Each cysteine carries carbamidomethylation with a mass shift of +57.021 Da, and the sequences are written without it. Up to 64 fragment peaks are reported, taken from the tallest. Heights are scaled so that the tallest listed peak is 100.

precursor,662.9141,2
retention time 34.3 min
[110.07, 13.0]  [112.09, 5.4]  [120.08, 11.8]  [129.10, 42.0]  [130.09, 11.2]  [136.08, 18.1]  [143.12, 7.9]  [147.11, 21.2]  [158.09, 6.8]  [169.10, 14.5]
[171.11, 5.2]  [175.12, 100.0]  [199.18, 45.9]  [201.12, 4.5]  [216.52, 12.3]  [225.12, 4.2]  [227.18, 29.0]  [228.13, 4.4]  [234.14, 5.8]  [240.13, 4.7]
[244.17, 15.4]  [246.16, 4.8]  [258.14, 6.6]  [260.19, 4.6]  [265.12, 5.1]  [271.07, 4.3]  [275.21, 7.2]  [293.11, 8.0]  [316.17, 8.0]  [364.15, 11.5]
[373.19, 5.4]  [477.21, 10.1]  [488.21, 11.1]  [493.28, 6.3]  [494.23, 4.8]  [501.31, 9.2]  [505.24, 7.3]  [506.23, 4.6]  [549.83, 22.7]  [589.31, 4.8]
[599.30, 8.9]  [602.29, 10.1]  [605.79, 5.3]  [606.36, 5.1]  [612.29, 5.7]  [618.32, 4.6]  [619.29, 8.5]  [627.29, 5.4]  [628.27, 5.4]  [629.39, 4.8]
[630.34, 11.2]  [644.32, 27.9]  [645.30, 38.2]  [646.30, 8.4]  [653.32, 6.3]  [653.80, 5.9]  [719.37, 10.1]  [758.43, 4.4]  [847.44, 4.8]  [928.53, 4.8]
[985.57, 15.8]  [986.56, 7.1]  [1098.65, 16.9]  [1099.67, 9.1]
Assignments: 147.11 -> y1 +K | 275.21 -> y2 +K | 501.31 -> y4 +PE | 629.39 -> y5 +K | 758.43 -> y6 +E | 928.53 -> y8 +GL | 985.57 -> y9 +G | 493.28 -> y9^2+ | 1098.65 -> y10 +L | 549.83 -> y10^2+ | 606.36 -> y11^2+ +I | 227.18 -> b2 +LI | 129.10 -> y1-18 | 130.09 -> y1-17 | 199.18 -> a2 | 228.13 -> int. LGG
Match: LILGGLEKPEKK, very high
Modified residues: none
Elemental formula: C61H109N15O17
Calculated mass: 1323.8126 Da
Share of listed intensity explained: 33%
Bonds covered: 9 of 11
Protein's organism: Mus musculus

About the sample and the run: Sample organism: Mus musculus. Conditions of this sample: strain: C57BL/6; material: jejunum enterocytes. enzyme=trypsin. The fragments were produced by HCD.